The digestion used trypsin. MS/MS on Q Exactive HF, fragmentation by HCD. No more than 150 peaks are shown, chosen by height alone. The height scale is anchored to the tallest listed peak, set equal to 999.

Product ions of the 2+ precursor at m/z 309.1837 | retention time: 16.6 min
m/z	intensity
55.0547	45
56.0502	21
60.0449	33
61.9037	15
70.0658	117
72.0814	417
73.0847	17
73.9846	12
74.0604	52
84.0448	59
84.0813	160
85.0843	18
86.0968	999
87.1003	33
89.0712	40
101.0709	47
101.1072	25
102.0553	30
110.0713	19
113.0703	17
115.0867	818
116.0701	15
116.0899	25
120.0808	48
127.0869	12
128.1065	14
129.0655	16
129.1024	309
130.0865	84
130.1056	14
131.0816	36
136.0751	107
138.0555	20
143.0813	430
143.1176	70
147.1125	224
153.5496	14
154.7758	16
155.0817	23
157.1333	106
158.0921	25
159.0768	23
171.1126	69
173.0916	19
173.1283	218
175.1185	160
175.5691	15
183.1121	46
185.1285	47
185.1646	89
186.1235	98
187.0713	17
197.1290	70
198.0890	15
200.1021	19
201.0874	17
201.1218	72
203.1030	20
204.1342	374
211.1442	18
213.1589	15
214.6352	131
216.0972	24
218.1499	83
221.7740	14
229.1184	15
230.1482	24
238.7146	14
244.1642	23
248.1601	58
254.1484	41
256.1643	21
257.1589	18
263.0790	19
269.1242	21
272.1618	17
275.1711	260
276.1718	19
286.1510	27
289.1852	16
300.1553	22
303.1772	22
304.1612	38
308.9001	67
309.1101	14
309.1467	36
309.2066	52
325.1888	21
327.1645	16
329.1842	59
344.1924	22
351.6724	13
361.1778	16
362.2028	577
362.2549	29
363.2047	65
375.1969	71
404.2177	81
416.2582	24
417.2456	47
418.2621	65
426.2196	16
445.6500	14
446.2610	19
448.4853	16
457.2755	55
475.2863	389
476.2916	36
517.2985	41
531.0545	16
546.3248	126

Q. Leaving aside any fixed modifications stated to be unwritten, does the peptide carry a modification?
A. No reportable modification.

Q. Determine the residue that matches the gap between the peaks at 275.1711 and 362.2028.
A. Peak-to-peak difference 87.0317; matches serine (S), residue mass 87.0320.

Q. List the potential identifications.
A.
#1 AALSAGK - very high

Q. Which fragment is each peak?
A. Imm-L/I (86.10), a_2+ (115.09), y_4+ (362.20), b_2+ (143.08), y_5+ (475.29), y_2+ (204.13), y_1-H2O+ (129.10), y_3+ (275.17), y_1+ (147.11), LS-CO internal (173.13), Imm-K-NH3 (84.08), y_6+ (546.32), AL-CO internal (157.13), y_2-H2O+ (186.12), y_1-NH3+ (130.09), LS internal (201.12), y_4+ M+1 (363.20), LSAG internal (329.18), y_5-H2O+ (457.28), AG-CO internal (101.07), AL internal (185.13), LS-H2O internal (183.11), ALS-H2O internal (254.15), y_5+ M+1 (476.29), SA-CO internal (131.08), Imm-L/I M+1 (87.10), Imm-S (60.04), a_2+ M+1 (116.09), Imm-K (101.11), SAG internal (216.10), SA internal (159.08), y_4-H2O+ (344.19), b_3+ (256.16), b_4-H2O+ (325.19), y_3+ M+1 (276.17), y_4-NH3++ (173.09), y_3-H2O+ (257.16), Imm-K-NH3 M+1 (85.08), ALS internal (272.16), AG internal (129.07), SAG-H2O internal (198.09), y_1-H2O+ M+1 (130.11)

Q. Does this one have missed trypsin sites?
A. None.

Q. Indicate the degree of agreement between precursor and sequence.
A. We calculate m/z 309.1845, so the error is -2.6 ppm.